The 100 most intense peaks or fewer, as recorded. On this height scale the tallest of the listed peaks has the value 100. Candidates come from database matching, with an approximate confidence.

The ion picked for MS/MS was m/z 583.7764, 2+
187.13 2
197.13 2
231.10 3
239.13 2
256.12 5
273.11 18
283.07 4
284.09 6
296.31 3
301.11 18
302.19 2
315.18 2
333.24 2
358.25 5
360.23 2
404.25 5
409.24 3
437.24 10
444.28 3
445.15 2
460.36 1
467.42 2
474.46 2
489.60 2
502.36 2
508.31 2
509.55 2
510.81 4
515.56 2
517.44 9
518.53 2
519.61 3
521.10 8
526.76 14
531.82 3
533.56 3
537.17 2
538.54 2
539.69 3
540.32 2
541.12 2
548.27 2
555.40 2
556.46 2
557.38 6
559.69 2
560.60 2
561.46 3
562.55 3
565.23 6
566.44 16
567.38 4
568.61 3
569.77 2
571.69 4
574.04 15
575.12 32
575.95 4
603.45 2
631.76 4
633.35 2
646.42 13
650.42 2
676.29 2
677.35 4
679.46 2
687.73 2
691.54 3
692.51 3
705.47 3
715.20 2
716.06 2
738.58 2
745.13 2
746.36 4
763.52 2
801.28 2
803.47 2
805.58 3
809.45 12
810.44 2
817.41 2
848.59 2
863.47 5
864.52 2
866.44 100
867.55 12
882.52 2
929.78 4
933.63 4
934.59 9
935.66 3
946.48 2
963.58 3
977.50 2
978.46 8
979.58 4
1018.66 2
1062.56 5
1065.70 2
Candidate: NWGYELAE(cam)K (confidence 0.50); NWGYELAEK(cam) (confidence 0.25)
Marked peaks under the best match:
  866.44 y7
  575.12 prec-H2O^2
  301.11 b2
  273.11 a2
  526.76 y8^2
  646.42 y5
  809.45 y6
  867.55 y7 M+1
  517.44 y4
  284.09 b2-NH3
  404.25 y3
  358.25 b3
  283.07 b2-H2O
  746.36 b6-NH3
  333.24 y2
  810.44 y6 M+1
  518.53 y4 M+1
  633.35 b5-NH3
  817.41 b7-NH3

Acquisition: Source organism: Bacillus subtilis subsp. subtilis str. 168. Recorded for this sample: strain: 168 trp+; material: cells (intracellular proteins); extract: Lys-C digest; method: LTQ Orbitrap Elite, CID. Method used for fragmentation: CID. Fragment m/z values are accurate only to about 0.5.